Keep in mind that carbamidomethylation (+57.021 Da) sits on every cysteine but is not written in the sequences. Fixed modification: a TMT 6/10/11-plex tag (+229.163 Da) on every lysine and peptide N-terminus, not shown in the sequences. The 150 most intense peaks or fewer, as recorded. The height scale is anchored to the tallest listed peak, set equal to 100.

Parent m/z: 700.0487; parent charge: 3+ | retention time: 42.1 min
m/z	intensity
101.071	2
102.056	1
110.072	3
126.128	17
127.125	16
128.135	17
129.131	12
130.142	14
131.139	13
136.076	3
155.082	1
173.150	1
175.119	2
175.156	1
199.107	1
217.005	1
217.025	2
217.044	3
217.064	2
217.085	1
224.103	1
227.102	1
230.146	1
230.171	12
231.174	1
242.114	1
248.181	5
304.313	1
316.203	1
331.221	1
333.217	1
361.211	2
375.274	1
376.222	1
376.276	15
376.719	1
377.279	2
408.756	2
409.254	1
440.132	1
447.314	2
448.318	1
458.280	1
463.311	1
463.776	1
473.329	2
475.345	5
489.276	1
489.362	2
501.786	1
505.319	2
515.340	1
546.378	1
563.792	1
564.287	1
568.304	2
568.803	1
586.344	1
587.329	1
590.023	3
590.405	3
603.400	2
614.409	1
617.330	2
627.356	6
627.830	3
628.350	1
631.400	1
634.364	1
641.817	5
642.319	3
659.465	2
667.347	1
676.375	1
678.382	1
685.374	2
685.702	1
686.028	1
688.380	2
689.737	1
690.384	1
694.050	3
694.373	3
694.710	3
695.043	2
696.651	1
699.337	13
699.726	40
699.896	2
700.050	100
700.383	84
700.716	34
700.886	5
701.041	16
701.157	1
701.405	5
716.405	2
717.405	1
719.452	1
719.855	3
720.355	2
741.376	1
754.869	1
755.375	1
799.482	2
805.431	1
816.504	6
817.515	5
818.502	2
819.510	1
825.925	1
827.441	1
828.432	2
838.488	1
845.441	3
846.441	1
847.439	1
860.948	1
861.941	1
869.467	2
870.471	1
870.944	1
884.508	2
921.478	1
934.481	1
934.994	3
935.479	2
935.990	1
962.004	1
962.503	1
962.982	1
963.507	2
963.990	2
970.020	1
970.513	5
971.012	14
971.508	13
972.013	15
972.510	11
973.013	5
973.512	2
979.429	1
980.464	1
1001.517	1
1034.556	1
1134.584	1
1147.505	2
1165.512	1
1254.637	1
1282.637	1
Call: unknown
Measured neutral mass: 2097.124 Da

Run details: The sample originates from Rattus norvegicus. Experimental condition: material: adenohypophysis; multiplexed conditions: negative control and GnRH (gonadorelin) treated. Proteolysis: trypsin. Fragment spectra were generated by HCD and measured on Q Exactive HF.